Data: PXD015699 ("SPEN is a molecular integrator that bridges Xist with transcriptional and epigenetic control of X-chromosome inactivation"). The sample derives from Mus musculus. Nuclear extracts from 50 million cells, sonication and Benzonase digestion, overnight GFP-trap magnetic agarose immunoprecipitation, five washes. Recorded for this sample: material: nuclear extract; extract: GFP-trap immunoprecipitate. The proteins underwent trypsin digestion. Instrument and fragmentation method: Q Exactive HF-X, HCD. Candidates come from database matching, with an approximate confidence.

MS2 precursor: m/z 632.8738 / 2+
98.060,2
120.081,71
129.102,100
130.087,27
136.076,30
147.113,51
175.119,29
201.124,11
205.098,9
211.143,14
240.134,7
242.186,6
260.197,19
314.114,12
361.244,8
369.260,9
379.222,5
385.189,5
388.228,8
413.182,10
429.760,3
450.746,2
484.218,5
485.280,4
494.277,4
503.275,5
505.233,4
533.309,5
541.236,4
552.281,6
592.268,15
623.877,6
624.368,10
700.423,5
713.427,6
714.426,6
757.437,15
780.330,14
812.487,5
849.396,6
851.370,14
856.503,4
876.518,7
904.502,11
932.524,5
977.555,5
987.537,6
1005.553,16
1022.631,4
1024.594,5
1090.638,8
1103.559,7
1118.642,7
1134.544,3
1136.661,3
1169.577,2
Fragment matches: y1 147.11, y2 260.20, y3 361.24, b3 369.26, b7 757.44, b7 2+ 379.22, b8 904.50, b9 1005.55, b9 2+ 503.28, b10 1118.64, y1-H2O 129.10, y1-NH3 130.09, y2-H2O 242.19, y10-H2O 1090.64, b9-H2O 987.54, b9-H2O 2+ 494.28, a9 977.56, parent-H2O 2+ 623.88, parent-NH3 2+ 624.37, int FG 205.10, int LP 211.14, immonium F 120.08
Hits:
1. RVLPSFGFTLK [very strong, 99%]
Mods: none
Elemental formula: C61H97N15O14
Precursor mass error: -0.7 ppm
Intensity explained: 62%
Backbone bonds with an ion: 5 of 10
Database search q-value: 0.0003
From protein: Sentrin-specific protease 2 (Senp2, Q91ZX6)
Protein positions: 145-155
Organism: Mus musculus
Order taken from the database: R1-L3, P4-G7